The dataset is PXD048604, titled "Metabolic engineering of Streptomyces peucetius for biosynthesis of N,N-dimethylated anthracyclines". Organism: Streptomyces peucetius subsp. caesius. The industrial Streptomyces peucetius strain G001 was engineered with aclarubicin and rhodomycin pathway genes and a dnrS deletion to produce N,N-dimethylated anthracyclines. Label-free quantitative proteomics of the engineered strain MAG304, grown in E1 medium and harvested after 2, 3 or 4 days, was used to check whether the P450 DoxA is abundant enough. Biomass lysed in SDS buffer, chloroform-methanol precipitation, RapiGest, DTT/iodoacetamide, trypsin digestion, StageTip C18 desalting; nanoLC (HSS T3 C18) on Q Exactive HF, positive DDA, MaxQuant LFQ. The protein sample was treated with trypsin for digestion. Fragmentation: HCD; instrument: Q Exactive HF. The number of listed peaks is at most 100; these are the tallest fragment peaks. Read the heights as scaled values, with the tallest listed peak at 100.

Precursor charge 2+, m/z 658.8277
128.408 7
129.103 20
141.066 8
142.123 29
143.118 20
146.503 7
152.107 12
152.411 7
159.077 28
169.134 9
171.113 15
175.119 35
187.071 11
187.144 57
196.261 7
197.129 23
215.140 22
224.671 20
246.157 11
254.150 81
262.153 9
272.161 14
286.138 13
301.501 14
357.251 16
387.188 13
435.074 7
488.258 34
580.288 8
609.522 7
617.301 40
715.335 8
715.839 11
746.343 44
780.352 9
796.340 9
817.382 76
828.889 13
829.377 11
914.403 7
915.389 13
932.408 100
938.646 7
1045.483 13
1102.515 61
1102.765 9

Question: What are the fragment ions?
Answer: 141.066 internal TG-H2O, 143.118 internal GL-CO, 159.077 internal TG, 171.113 internal GL, 175.119 y1, 187.071 internal DA, 187.144 a2, 197.129 b2-H2O, 215.140 b2, 246.157 y2, 254.150 b3-H2O, 272.161 b3, 286.138 internal GLD, 387.188 internal TGLD, 488.258 y4, 617.301 y5, 746.343 y6, 817.382 y7, 914.403 y8-H2O, 915.389 y8-NH3, 932.408 y8, 1102.515 y10

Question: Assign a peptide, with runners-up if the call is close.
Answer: LTGLDAEENQAR
Certainty: secure

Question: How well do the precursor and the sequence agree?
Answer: The mass error is +3.1 ppm, as the calculated m/z is 658.8257.

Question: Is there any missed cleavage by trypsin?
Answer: Count: 0.

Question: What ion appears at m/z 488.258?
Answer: For m/z 488.258, the assignment is y4: the last 4 residues (NQAR), charge 1+.